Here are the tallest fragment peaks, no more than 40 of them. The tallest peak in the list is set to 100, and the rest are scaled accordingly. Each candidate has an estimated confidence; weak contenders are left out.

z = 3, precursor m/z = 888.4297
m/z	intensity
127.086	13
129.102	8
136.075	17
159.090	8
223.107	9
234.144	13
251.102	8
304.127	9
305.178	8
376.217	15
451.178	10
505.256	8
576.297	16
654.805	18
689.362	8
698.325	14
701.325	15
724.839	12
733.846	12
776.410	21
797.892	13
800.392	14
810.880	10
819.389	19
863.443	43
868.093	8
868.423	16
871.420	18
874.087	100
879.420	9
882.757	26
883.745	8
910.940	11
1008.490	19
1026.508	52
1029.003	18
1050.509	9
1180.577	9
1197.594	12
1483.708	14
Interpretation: YSAELHVAHWNSAK(+43.01)YSSLAEAASK
Probability correct: 0.90
Also possible: none found
Mods: carbamylation on K14; Formula: C118H175N33O38; Mass error: -3.9 ppm; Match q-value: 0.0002; Organism: Homo sapiens; Precursor neutral mass: 2662.267 Da; Order not fixed by the main ion series: Y1-S2, A3-E4, W10-N11, S17-L18, S23-K24
Peak assignments: y(1)-H2O = 129.102, Y immonium = 136.075, W immonium = 159.090, a(2) = 223.107, y(2) = 234.144, b(2) = 251.102, b(3)-H2O = 304.127, y(3) = 305.178, y(4) = 376.217, b(4) = 451.178, y(5) = 505.256, y(6) = 576.297, b(11)++ = 654.805, b(12)++ = 698.325, b(6) = 701.325, b(13)-H2O++ = 724.839, b(13)++ = 733.846, y(8) = 776.410, b(7) = 800.392, b(14)-NH3++ = 810.880, b(14)++ = 819.389, y(9) = 863.443, b(8) = 871.420, precursor-NH3+++ = 882.757, b(9) = 1008.490, y(10) = 1026.508, y(19)++ = 1050.509, y(11)-NH3 = 1180.577, y(11) = 1197.594

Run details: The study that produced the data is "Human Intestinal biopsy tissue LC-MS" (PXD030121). Derived from Homo sapiens. Proteomic analysis of colon biopsy tissue from ulcerative colitis patients, comparing responders and non-responders to infliximab, and severe versus mild disease without infliximab history. The aim is to identify candidate drug targets and predictors of non-response to infliximab. Sample details: material: colon biopsy tissue; clinical group: severe ulcerative colitis; treatment: none (no infliximab history). For digestion, trypsin was used. Precursors were fragmented using HCD; instrument: Orbitrap Exploris 480.